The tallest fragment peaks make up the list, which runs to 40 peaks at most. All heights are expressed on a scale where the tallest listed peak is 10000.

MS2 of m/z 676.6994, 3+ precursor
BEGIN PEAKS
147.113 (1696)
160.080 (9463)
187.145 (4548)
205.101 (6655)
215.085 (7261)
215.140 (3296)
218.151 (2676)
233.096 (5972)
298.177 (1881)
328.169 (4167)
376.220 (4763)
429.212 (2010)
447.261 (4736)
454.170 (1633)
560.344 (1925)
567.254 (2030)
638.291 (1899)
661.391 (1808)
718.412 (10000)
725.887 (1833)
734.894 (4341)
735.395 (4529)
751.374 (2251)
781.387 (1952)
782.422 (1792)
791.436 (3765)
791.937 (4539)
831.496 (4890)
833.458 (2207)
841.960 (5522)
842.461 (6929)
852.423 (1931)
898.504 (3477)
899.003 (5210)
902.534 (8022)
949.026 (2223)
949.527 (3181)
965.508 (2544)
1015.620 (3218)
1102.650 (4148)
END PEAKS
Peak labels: y1 (147.113); internal TL-CO (187.145); a2 (205.101); b2-H2O (215.085); internal TL (215.140); y2 (218.151); b2 (233.096); b3-H2O (328.169); y4 (376.220); y5 (447.261); y6 (560.344); y7 (661.391); y8 (718.412); y16-H2O++ (725.887); y16++ (734.894); y16++ isotope (735.395); b16-H2O++ (782.422); y17++ (791.436); y17++ isotope (791.937); y9 (831.496); y18++ (841.960); y18++ isotope (842.461); y19++ (898.504); y19++ isotope (899.003); y10 (902.534); y20++ (949.026); y20++ isotope (949.527); y11 (1015.620); y12 (1102.650)
Putative peptide: MTLTLGGDHSIAIGTIAGTAK, 99%
Formula: C87H150N24O29S
Mass error: +2.1 ppm
Share of listed intensity explained: 81%
Backbone bonds with an ion: 16 of 20
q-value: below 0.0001
From protein: Arginase (FUG_LOCUS562260, A0A2H3H1L9)

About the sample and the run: The sample analysed here came from Fusarium graminearum. Conditions of this sample: extract: stress granule-enriched fraction. The protease here was trypsin. The instrument was Q Exactive.